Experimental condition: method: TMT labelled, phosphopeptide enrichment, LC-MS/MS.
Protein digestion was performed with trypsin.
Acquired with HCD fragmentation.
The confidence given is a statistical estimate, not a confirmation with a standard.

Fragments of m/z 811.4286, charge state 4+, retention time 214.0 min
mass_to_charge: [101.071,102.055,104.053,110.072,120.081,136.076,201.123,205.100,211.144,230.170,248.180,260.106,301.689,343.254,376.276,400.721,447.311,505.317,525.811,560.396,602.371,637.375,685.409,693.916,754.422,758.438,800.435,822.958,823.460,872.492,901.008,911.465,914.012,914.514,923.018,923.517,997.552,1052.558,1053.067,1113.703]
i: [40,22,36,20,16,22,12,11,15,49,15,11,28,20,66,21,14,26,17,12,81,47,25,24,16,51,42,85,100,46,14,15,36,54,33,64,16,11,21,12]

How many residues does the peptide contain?
Residue count: 21.

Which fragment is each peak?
{"y1 +K(tmt)": 376.28, "y2 +E": 505.32, "y3 +P": 602.37, "y3++": 301.69, "b1 +(tmt)-I": 343.25, "b7++": 637.38, "b8++ +L": 693.92, "b9++ +E": 758.44, "b10++ +E": 822.96, "b11++ +V": 872.49, "b12++ +T": 923.02, "b14++ +MQ": 1052.56, "y4-H3PO4": 685.41, "y5-H3PO4": 800.44, "y5-H3PO4++": 400.72, "b12-H2O++": 914.01, "int. VT": 201.12, "int. MQ": 260.11, "imm. Q": 101.07, "imm. E": 102.06, "imm. M": 104.05, "whole tag": 230.17, "b10++ iso1": 823.46, "b12-H2O++ iso1": 914.51, "b12++ iso1": 923.52, "b14++ iso1": 1053.07}

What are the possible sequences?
{"(tmt)-ITELDK(tmt)DLEEVTMQLQDT(ph)PEK(tmt)": "99%"}

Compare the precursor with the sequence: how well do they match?
Against the calculated m/z of 811.4235, the error is +6.3 ppm.

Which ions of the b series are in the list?
b1, b7, b8, b9, b10, b11, b12 and b14.

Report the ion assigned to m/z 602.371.
The ion y3 gives the peak at m/z 602.371; it corresponds to the last 3 residues (PEK), charge 1+.

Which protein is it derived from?
Gamma-aminobutyric acid type B receptor subunit 2 (Gabbr2, Q80T41), residues 801 to 821.